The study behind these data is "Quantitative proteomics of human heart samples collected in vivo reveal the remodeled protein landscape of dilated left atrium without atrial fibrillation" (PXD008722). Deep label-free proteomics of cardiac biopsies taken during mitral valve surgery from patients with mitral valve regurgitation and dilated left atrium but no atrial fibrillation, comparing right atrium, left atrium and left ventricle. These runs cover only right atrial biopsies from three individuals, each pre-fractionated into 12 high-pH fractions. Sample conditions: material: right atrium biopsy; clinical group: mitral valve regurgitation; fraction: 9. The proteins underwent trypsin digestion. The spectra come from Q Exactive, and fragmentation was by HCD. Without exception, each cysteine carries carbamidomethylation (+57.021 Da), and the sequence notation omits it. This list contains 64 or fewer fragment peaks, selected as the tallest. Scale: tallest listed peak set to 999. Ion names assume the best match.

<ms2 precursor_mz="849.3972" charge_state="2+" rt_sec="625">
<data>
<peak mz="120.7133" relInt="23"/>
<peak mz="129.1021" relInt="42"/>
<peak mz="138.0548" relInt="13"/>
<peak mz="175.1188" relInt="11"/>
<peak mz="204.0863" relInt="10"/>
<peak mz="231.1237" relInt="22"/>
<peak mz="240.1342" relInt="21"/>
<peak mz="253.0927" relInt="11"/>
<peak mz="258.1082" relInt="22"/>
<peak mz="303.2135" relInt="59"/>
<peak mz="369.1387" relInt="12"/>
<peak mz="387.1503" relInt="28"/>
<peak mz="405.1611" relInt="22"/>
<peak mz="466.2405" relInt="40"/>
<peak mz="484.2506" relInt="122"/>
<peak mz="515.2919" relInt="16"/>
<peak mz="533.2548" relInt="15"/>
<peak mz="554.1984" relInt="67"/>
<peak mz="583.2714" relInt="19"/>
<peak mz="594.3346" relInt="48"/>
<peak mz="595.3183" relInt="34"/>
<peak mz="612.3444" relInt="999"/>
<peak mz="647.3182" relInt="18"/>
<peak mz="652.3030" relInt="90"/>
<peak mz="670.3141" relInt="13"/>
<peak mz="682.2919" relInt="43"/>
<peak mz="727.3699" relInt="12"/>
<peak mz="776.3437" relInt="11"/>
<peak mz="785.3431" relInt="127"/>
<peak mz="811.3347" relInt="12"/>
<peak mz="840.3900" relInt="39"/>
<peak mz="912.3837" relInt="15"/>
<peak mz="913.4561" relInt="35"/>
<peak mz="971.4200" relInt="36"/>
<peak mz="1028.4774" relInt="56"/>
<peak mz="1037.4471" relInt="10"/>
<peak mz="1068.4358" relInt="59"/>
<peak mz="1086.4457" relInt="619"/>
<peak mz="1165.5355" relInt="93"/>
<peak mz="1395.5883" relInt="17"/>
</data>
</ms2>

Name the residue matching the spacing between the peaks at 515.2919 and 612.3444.
Subtraction gives 97.0525, which matches the residue mass of proline (P) (97.0528).

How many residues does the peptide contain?
A total of 14 residues.

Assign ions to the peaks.
303.2135 [y2 +RK], 515.2919 [y4 +PD], 612.3444 [y5 +P], 727.3699 [y6 +D], 913.4561 [y7 +W], 1028.4774 [y8 +D], 1165.5355 [y9 +H], 583.2714 [y9++], 647.3182 [y10++ +K], 405.1611 [b4], 533.2548 [b5 +K], 670.3141 [b6 +H], 785.3431 [b7 +D], 971.4200 [b8 +W], 1086.4457 [b9 +D], 1395.5883 [b12 +PPD], 776.3437 [b13++ +R], 129.1021 [y1-H2O], 594.3346 [y5-H2O], 595.3183 [y5-NH3], 258.1082 [b3-H2O], 387.1503 [b4-H2O], 652.3030 [b6-H2O], 1068.4358 [b9-H2O], 840.3900 [precursor-H2O++], 253.0927 [HD internal], 466.2405 [PPDR internal], 554.1984 [HDWD internal]

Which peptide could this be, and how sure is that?
SSTEKHDWDPPDRK (confident)

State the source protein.
Sorbin and SH3 domain-containing protein 2 (SORBS2, O94875), residues 186 to 199.

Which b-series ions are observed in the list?
b4, b5, b6, b7, b8, b9, b12 and b13.

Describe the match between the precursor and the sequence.
-0.4 ppm, based on a calculated m/z of 849.3975.

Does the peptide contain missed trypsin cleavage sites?
2 found, after K5 and R13.